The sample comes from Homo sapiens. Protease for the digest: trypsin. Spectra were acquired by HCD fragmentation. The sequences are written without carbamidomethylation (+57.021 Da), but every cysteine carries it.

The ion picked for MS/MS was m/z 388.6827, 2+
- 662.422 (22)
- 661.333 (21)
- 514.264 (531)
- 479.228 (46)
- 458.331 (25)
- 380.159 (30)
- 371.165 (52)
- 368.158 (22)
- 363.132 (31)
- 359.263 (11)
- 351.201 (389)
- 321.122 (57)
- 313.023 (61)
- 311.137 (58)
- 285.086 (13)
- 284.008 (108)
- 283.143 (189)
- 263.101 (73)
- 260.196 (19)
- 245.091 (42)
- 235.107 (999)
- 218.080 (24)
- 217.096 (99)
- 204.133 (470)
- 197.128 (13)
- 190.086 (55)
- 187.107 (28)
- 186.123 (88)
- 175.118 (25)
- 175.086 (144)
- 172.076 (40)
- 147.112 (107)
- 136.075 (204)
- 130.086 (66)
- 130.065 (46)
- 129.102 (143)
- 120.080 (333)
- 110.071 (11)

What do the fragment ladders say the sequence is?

The precursor is at m/z 388.6827, its charge is 2+, and its neutral mass is 775.351 Da.

Starting from water plus a proton (19.018), the y series reads from the C-terminus:
y1 147.112: +128.094 = K
y2 204.133: +57.021 = G
y3 351.201: +147.068 = F
y4 514.264: +163.063 = Y
y5 661.333: +147.069 = F
Going from the last y ion to the whole peptide (MH+): 115.03 = D

The spectrum is assigned to DFYFGK, calculated mass 775.354 Da.

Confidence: 0.99
Peak labels: 120.080 (imm(F)) | 129.102 (y1-H2O) | 130.086 (y1-NH3) | 136.075 (imm(Y)) | 147.112 (y1) | 186.123 (y2-H2O) | 187.107 (y2-NH3) | 204.133 (y2) | 235.107 (a2) | 245.091 (b2-H2O) | 263.101 (b2) | 283.143 (internal FY-CO) | 311.137 (internal FY) | 351.201 (y3) | 368.158 (internal YFG) | 514.264 (y4) | 661.333 (y5)